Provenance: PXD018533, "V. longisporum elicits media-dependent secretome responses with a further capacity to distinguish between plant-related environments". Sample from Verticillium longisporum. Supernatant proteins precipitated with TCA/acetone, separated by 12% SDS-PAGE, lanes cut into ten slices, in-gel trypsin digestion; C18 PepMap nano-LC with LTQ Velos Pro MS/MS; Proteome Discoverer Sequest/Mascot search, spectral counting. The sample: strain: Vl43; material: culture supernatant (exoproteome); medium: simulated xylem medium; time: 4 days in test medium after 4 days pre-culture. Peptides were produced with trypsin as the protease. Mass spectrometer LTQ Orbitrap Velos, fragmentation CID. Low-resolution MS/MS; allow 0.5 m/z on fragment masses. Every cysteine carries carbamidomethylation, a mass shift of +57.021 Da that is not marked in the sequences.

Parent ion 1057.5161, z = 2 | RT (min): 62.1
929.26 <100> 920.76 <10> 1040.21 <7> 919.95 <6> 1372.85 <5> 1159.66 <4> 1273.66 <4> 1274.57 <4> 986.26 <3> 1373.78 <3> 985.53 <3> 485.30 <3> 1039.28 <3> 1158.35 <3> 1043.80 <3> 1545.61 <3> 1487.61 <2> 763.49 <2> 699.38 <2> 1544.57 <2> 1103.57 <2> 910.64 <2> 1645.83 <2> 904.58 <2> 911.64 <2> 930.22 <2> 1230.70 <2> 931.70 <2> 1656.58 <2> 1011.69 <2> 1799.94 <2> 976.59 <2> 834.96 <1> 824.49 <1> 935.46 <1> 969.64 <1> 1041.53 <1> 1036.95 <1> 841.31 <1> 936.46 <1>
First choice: SGIPNTGDVDFTFMSSLGLR
Probability: 0.99
Lower-ranked matches: nothing close
Theoretical neutral mass: 2113.0150 Da
Error: +1.2 ppm
Bonds covered: 8 of 19
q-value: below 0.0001
Order taken from the database: S1-G2, P4-T6, D10-F11, T12-F13, M14-R20
Peak labels:
929.26 <100>[y17++] 920.76 <10>[n/a] 1040.21 <7>[n/a] 919.95 <6>[y17-H2O++] 1372.85 <5>[y12+] 1159.66 <4>[n/a] 1273.66 <4>[y11+] 1274.57 <4>[y11+ 13C] 986.26 <3>[n/a] 1373.78 <3>[y12+ 13C] 985.53 <3>[y18++] 485.30 <3>[n/a] 1039.28 <3>[n/a] 1158.35 <3>[n/a] 1043.80 <3>[n/a] 1545.61 <3>[y14+ 13C] 1487.61 <2>[y13+] 763.49 <2>[y7+] 699.38 <2>[n/a] 1544.57 <2>[y14+] 1103.57 <2>[b11+] 910.64 <2>[n/a] 1645.83 <2>[n/a] 904.58 <2>[n/a] 911.64 <2>[n/a] 930.22 <2>[n/a] 1230.70 <2>[n/a] 931.70 <2>[n/a] 1656.58 <2>[n/a] 1011.69 <2>[n/a] 1799.94 <2>[n/a] 976.59 <2>[n/a] 834.96 <1>[n/a] 824.49 <1>[n/a] 935.46 <1>[n/a] 969.64 <1>[n/a] 1041.53 <1>[n/a] 1036.95 <1>[n/a] 841.31 <1>[n/a] 936.46 <1>[n/a]